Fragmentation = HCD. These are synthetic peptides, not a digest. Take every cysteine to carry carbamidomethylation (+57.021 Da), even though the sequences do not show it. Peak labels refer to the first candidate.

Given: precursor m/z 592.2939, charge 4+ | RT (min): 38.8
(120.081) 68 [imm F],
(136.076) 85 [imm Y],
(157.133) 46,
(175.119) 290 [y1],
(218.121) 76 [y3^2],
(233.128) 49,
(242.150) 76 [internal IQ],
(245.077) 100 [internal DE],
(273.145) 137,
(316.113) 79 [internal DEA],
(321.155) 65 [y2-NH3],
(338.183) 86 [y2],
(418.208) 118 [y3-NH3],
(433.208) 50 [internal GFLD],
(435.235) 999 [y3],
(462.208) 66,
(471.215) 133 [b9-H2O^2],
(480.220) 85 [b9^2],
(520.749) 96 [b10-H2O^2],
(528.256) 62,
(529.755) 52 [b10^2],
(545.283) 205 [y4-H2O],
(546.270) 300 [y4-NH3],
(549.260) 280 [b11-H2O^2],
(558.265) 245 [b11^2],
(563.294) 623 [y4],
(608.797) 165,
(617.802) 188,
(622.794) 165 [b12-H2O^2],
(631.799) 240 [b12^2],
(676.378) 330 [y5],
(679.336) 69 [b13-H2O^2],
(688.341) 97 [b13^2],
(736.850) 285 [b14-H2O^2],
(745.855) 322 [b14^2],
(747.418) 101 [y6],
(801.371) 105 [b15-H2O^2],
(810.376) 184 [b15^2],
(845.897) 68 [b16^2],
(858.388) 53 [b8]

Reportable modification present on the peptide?
No.

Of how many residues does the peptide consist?
21 residues long.

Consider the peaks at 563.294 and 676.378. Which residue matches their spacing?
Gap of 113.084 observed, consistent with residue mass 113.084 for leucine or isoleucine (L/I).

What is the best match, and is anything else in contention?
EGPTHQAHTVGFLDEAIQPYR, probability 99%

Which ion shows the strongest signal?
The peak at m/z 435.235 is the ion y3, which here means the last 3 residues (PYR), charge 1+.

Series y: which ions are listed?
y1, y2, y3, y4, y5 and y6.

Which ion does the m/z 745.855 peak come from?
You are looking at b14^2 at m/z 745.855, which corresponds to the first 14 residues (EGPTHQAHTVGFLD), charge 2+.

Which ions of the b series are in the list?
b8, b9, b10, b11, b12, b13, b14, b15 and b16.